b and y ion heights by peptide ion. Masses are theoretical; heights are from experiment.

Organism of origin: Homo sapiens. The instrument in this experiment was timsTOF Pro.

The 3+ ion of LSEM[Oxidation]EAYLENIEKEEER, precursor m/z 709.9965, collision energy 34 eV
<pre>
761.8728|10000 y12^2
330.1660|8018 b3
1007.9492|8018 y16^2
826.3941|7832 y13^2
726.3542|7734 y11^2
562.2467|7451 y4
1175.5538|7168 y9
819.3843|7075 y6
964.4331|6885 y15^2
690.3417|6226 y5
304.1616|6040 y2
899.9118|5659 y14^2
644.8226|5376 y10^2
1046.5112|4812 y8
588.2806|4529 y9^2
840.3444|4529 b7
477.2014|4341 b4
410.1958|3867 y6^2
606.2440|3867 b5
1288.6379|2358 y10
932.4683|2264 y7
</pre>

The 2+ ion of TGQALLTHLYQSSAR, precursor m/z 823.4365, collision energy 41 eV
<pre>
287.1350|10000 b3
711.3420|9810 y6
824.4261|8398 y7
358.1721|8037 b4
961.4850|7749 y8
548.2787|6865 y5
1062.5327|5669 y9
584.3402|4138 b6
420.2201|3948 y4
1359.7379|3516 y12
471.2562|3135 b5
1175.6167|2345 y10
822.4468|2177 b8
1288.7008|2034 y11
333.1881|1866 y3
935.5309|1866 b9
246.1561|1555 y2
685.3879|1459 b7
1471.7540|1053 b14
1098.5942|861 b10
1226.6528|526 b11
1487.7965|263 y13
</pre>

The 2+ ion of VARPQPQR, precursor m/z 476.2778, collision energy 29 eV
<pre>
625.3416|10000 y5
777.4366|3774 b7
400.2303|3450 y3
552.3253|2876 b5
327.2139|2849 b3
528.2889|1825 y4
424.2667|1375 b4
649.3781|1100 b6
852.4799|650 y7
303.1775|600 y2
</pre>

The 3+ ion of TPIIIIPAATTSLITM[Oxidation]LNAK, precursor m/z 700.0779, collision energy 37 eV
<pre>
651.4440|10000 b6
693.3600|9043 y6
538.3599|7393 b5
425.2758|6304 b4
592.3123|5610 y5
312.1918|5303 b3
806.4440|4521 y7
347.1836|4043 y6^2
445.2769|3958 y4
819.5339|3564 b8
218.1499|3347 y2
724.3949|2651 y14^2
919.5281|2478 y8
332.1928|2435 y3
748.4968|1870 b7
890.5710|1044 b9
1006.5601|913 y9
1107.6078|435 y10
</pre>

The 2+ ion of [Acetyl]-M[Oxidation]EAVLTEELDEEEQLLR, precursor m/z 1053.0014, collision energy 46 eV
<pre>
390.1329|10000 b3
489.2014|9946 b4
319.0958|5293 b2
602.2854|5078 b5
288.2030|4170 y2
1144.5845|3477 y9
787.4308|3208 y6
658.3882|3049 y5
703.3331|3049 b6
961.4183|3049 b8
832.3757|2834 b7
1031.5004|2834 y8
1616.8014|2727 y13
1503.7173|2354 y12
1273.6271|2192 y10
401.2871|2139 y3
529.3456|1390 y4
1402.6697|588 y11
916.4734|535 y7
1074.5023|535 b9
</pre>